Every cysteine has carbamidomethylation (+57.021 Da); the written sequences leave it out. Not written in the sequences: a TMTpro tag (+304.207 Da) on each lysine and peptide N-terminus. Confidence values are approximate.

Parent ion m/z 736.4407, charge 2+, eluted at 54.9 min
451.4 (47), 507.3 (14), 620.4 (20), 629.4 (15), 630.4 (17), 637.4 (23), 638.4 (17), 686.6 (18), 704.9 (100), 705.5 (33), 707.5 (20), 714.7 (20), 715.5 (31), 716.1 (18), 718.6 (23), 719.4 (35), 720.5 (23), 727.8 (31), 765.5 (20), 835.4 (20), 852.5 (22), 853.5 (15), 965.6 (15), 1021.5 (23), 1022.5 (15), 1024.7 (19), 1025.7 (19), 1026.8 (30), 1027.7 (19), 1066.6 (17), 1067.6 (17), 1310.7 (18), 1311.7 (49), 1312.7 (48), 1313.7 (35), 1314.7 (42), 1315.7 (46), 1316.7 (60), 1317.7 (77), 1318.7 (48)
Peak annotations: y1 (451.4) | precursor-H2O(2+) (727.8) | y2 (637.4) | b6 (1021.5) | y4 (852.5) | b5 or y4-NH3 (835.4) | y3 (765.5) | b4 (707.5) | b3 (620.4) | y6 (1066.6) | y4 13C (853.5) | b6 13C (1022.5) | y5 (965.6) | b2 (507.3)
Likeliest peptide: TTLSQWK
Reliability: good
Formula: C55[13C]14H112N12[15N]4O18
Calculated mass: 1470.8692 Da
Mass error: -1.6 ppm
Cleavages seen: 6 of 6
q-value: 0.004
Organism: Homo sapiens
Measured neutral mass: 1470.867 Da

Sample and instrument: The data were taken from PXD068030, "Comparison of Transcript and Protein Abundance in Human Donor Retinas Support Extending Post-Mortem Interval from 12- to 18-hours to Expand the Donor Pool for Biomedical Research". The sample was prepared from Homo sapiens. Experimental condition: material: retina (macular punch inferior to fovea); mixed in multiplex: post-mortem interval 12 h and 18 h, 7 donors; fraction: high pH fraction 32% acetonitrile. Protein cleavage by trypsin. The instrument was Orbitrap Eclipse, and the fragmentation method was CID. Fragment masses are of low resolution, good to about 0.5 m/z.